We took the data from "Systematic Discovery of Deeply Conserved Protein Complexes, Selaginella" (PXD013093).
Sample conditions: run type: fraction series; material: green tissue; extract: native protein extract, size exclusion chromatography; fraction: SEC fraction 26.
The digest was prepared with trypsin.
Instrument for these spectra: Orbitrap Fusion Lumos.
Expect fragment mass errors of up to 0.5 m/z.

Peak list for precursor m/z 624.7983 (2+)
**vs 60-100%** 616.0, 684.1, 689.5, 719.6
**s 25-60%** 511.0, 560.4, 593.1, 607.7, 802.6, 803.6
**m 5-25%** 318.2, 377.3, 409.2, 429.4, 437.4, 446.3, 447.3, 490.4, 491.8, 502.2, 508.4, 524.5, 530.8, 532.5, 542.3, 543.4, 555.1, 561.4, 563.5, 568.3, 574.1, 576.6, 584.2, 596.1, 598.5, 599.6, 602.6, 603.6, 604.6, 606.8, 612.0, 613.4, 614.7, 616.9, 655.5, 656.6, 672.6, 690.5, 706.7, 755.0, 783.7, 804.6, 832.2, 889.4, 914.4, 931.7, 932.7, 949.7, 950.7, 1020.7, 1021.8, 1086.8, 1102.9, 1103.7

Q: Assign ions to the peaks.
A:
318.2 → y3 +GNK
446.3 → y4 +Q
560.4 → y5 +N
689.5 → y6 +E
802.6 → y7 +L
949.7 → y8 +M(+15.99)
1020.7 → y9 +A
511.0 → y9++
447.3 → b4
931.7 → b8
532.5 → a5
429.4 → b4-H2O or y4-NH3
616.0 → parent-H2O++
561.4 → y5 isotope
690.5 → y6 isotope
950.7 → y8 isotope
1021.8 → y9 isotope

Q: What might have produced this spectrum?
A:
- LDAM(+15.99)LENQGNK, probability 0.99

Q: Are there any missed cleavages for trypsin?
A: It has none.

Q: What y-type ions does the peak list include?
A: y3, y4, y5, y6, y7, y8 and y9.